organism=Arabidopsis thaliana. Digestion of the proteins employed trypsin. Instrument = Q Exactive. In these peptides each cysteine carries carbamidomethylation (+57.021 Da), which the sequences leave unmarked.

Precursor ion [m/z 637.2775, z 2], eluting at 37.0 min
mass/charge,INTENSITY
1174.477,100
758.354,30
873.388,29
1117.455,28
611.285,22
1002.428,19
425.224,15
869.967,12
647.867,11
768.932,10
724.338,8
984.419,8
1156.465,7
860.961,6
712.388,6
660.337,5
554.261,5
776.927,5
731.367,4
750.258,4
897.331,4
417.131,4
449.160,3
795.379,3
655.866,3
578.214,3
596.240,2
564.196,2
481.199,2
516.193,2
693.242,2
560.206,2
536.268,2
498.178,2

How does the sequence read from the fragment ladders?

The precursor appears at m/z 637.2775 with charge 2+; its neutral mass is 1272.540 Da.

From the C-terminus, the y series, with water plus one proton (19.018) as its origin:
y 425.224: +406.206 = a gap that this step does not resolve
y 554.261: +129.037 = E
y 611.285: +57.024 = G
y 758.354: +147.069 = F
y 873.388: +115.034 = D
y 1002.428: +129.040 = E
y 1117.455: +115.027 = D
y 1174.477: +57.022 = G
Last y ion to MH+: 99.07 = V

These singly charged ions give only part of the sequence: VGDEDFGE{406.206}.

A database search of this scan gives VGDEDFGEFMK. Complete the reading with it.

FMK weighs 406.204, for the gap of 406.206.
Whole peptide: calculated 1272.533 Da, measured 1272.540.

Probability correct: 0.99
Explained peaks: 425.224 (y3 +FMK), 554.261 (y4 +E), 611.285 (y5 +G), 758.354 (y6 +F), 873.388 (y7 +D), 1002.428 (y8 +E), 1117.455 (y9 +D), 1174.477 (y10 +G), 516.193 (b5), 984.419 (y8-H2O), 1156.465 (y10-H2O), 498.178 (b5-H2O)